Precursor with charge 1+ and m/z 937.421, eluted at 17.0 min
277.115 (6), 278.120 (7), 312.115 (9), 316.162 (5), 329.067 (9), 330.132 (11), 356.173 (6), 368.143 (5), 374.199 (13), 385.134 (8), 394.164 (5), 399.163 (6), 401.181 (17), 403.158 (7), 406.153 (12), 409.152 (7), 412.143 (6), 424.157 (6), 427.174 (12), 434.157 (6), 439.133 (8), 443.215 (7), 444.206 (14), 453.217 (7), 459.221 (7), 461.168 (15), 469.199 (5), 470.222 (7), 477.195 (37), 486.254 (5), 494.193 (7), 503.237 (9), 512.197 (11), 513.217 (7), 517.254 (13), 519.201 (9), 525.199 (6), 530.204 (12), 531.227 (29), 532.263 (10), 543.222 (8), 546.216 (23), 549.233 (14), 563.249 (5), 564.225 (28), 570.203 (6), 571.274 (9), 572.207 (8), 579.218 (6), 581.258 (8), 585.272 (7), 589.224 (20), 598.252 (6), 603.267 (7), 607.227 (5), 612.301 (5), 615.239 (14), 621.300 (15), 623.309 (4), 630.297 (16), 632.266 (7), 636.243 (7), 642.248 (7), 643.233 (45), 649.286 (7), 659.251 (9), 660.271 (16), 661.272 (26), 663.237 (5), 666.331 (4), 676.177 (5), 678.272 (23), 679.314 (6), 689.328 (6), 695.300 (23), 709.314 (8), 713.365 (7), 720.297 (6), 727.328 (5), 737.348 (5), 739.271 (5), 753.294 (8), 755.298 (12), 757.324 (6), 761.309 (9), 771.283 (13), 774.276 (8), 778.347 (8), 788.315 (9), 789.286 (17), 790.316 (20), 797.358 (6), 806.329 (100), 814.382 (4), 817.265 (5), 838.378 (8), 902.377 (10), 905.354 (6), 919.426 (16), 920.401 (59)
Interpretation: FEEASNQL
Posterior probability: 0.99
Competing matches: -
Molecular formula: C40H60N10O16; Explained intensity: 35%; Source protein: X-ray repair cross-complementing protein 5 (XRCC5, P13010); Protein positions: 609-616; Taxon: Homo sapiens; Measured neutral mass: 936.414 Da; Order taken from the database: F1-E2
Fragment annotation: 277.115 is b2, 312.115 is EEA-18 internal, 330.132 is EEA internal, 374.199 is y3, 406.153 is b3, 443.215 is y4-18, 444.206 is y4-17, 477.195 is b4, 532.263 is y5, 546.216 is b5-18, 564.225 is b5, 660.271 is b6-18, 678.272 is b6, 788.315 is b7-18, 789.286 is b7-17, 806.329 is b7, 919.426 is p-18, 920.401 is p-17

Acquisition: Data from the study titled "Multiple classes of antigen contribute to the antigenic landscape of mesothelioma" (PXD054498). Species: Homo sapiens. Pleural effusion cells lysed; HLA class I complexes immunoprecipitated with W6/32 on Protein A resin, eluted with 10% acetic acid, filtered through a 5 kDa cutoff; Evosep One Whisper 20 SPD, timsTOF Pro 2 DDA with iRT peptides. Experimental condition: material: pleural effusion cells; clinical group: epithelioid malignant pleural mesothelioma; extract: HLA class I peptides (W6/32 immunoprecipitation). Prep note: protease digestion skipped. MS instrument: Bruker Daltonics timsTOF series.